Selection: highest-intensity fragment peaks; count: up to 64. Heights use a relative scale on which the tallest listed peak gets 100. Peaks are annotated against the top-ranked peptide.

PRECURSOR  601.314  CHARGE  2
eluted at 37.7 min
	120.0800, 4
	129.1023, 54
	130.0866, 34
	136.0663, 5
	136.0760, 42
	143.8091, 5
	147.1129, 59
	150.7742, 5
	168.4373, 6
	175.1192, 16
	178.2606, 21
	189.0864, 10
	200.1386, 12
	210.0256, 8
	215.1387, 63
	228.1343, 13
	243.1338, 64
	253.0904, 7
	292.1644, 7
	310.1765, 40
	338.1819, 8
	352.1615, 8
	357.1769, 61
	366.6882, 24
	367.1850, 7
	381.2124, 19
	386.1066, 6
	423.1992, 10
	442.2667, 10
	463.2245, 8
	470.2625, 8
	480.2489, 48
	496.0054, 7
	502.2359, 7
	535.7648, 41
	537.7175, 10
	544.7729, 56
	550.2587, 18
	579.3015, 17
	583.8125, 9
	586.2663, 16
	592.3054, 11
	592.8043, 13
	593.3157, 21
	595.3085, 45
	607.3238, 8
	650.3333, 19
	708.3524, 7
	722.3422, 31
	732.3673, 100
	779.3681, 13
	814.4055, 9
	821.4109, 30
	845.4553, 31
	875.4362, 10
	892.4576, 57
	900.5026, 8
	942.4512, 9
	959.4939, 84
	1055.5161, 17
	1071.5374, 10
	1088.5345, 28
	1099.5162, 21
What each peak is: {"129.1023": "y_1-H2O", "130.0866": "y_1-NH3", "136.0760": "imm Y", "147.1129": "y_1", "200.1386": "internal NL-CO", "215.1387": "a_2", "228.1343": "internal NL", "243.1338": "b_2", "292.1644": "y_2-H2O", "310.1765": "y_2", "352.1615": "internal HDV", "357.1769": "b_3", "366.6882": "y_6++", "381.2124": "y_3", "423.1992": "internal HDVA", "442.2667": "a_4", "470.2625": "b_4", "480.2489": "y_8++", "535.7648": "y_9-H2O++", "544.7729": "y_9++", "592.3054": "parent-H2O++", "592.8043": "parent-NH3++", "595.3085": "y_5", "607.3238": "b_5", "722.3422": "b_6", "732.3673": "y_6", "821.4109": "b_7", "845.4553": "y_7", "875.4362": "b_8-NH3", "892.4576": "b_8", "959.4939": "y_8", "1055.5161": "b_9", "1088.5345": "y_9"}
Best hit: IENLHDVAYK (0.99)
Calculated monoisotopic mass: 1200.6139 Da
Intensity explained: 78%
Source protein: Cytochrome b-c1 complex subunit 2, mitochondrial (Uqcrc2, Q9DB77)
Residues: 174-183
Taxon: Mus musculus
Precursor neutral mass: 1200.613 Da
Termini: one end was not made by the enzyme
Order not fixed by the main ion series: none

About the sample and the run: Source species: Mus musculus. The study profiles the protein composition of 80S monosomes purified from nine adult mouse tissues to look for tissue-specific ribosome heterogeneity. It also profiles testes at 1, 2, 3 and 4 weeks after birth to follow ribosome composition during testis development. Sample conditions: material: kidney; time: adult; extract: 80S ribosome (monosome) proteins. Protease used: trypsin. Tandem mass spectra were obtained on Orbitrap Fusion Lumos by means of HCD fragmentation.